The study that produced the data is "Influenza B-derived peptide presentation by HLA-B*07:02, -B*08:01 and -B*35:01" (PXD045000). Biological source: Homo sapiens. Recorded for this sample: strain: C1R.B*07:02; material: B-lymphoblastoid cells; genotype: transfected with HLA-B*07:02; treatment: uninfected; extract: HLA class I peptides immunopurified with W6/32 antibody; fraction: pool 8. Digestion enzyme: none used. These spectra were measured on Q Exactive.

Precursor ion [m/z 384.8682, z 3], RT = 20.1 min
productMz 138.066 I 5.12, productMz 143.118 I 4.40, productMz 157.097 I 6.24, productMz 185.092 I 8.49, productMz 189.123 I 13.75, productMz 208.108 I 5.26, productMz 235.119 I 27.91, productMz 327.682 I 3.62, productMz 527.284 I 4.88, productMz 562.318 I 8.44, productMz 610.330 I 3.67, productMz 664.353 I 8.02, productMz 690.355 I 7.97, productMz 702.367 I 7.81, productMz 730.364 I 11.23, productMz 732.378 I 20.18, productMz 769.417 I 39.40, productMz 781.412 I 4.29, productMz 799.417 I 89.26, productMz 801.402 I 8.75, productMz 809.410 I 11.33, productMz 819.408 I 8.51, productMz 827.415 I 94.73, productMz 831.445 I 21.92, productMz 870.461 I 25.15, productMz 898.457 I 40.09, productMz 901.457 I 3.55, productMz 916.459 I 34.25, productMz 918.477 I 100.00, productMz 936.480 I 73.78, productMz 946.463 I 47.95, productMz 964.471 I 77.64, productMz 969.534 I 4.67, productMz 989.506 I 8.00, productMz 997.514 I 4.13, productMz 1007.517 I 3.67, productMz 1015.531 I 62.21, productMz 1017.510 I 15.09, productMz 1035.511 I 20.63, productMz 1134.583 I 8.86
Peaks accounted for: 189.123 = y2 +AV, 732.378 = y6, 831.445 = y7 +V, 918.477 = y8 +S, 1015.531 = y9 +P, 235.119 = b2 +HP, 664.353 = b6, 827.415 = b7 +Y, 964.471 = b8 +H, 1035.511 = b9 +A, 901.457 = y8-NH3, 997.514 = y9-H2O, 809.410 = b7-H2O, 946.463 = b8-H2O, 799.417 = a7, 936.480 = a8, 1007.517 = a9, 157.097 = int PS-CO, 185.092 = int PS, 690.355 = int PSVSRY
Rank 1: HPSVSRYHAV
How sure: 99%
Elemental formula: C51H77N17O14
Error: -0.7 ppm
Explained intensity: 74%
Cleavages seen: 8 of 9
Organism: Homo sapiens
Neutral mass: 1151.583 Da